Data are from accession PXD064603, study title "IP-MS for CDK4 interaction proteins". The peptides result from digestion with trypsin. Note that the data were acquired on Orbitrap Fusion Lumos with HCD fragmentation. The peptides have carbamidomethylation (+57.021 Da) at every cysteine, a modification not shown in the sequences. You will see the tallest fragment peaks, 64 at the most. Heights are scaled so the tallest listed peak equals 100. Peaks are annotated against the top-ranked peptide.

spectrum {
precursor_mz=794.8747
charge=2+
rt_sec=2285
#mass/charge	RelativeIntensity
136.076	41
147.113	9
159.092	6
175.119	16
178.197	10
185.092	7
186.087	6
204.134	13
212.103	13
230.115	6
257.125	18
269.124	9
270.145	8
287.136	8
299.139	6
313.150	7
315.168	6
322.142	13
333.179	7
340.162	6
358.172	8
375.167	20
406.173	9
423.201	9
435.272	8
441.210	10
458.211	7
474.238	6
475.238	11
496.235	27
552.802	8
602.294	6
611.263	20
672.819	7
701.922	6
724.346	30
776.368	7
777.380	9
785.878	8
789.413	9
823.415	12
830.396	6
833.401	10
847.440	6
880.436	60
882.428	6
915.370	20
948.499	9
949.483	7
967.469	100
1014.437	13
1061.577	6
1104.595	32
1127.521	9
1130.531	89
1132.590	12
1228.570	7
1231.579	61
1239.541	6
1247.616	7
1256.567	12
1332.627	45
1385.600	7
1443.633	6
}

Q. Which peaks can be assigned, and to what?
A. 147.113 [y1 +K] | 204.134 [y2 +G] | 333.179 [y3 +E] | 915.370 [b7] | 1014.437 [b8 +V] | 1127.521 [b9 +L] | 1256.567 [b10 +E] | 1385.600 [b11 +E] | 315.168 [y3-H2O] | 1239.541 [b10-NH3] | 1228.570 [a10] | 136.076 [imm. Y]

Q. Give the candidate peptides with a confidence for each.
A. RMYSFDDVLEEGK
Certainty: 0.90